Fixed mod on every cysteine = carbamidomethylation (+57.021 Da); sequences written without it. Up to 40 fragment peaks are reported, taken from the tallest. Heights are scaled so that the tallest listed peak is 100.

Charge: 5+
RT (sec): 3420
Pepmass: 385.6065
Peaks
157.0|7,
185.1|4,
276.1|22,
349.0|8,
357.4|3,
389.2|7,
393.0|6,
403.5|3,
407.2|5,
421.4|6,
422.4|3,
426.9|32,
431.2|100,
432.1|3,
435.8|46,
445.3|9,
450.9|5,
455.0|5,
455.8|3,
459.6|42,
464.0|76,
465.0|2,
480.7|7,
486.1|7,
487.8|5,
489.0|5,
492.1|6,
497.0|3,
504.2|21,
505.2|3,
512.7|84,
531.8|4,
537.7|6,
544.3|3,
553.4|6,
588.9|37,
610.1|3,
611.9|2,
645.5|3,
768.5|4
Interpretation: ALEHAFKLEHIMDLTR
Estimated probability: 0.99
Chemical formula: C86H138N24O24S; Calculated monoisotopic mass: 1923.0037 Da; Matched intensity: 31%; Cleavages seen: 6 of 15; Measured neutral mass: 1922.996 Da; Residues whose order the peaks leave open: A1-L2, E3-H10, T15-R16
Peak labels:
512.7 → b13 3+
588.9 → b10 2+
276.1 → y2
504.2 → y4
389.2 → y3
768.5 → b13 2+
185.1 → b2
505.2 → y4 iso1
645.5 → b11 2+

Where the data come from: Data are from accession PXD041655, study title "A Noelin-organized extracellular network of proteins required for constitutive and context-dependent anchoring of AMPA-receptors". The study's record names Mus musculus and Rattus norvegicus. Sample details: method: Orbitrap Elite, nanoLC-MS/MS, CID top-10, positive; genotype: wild type; treatment: affinity purification with anti-GluA1-4 antibody mix. Protein digestion was performed with trypsin. Fragmentation used: CID. Expect fragment mass errors of up to 0.5 m/z.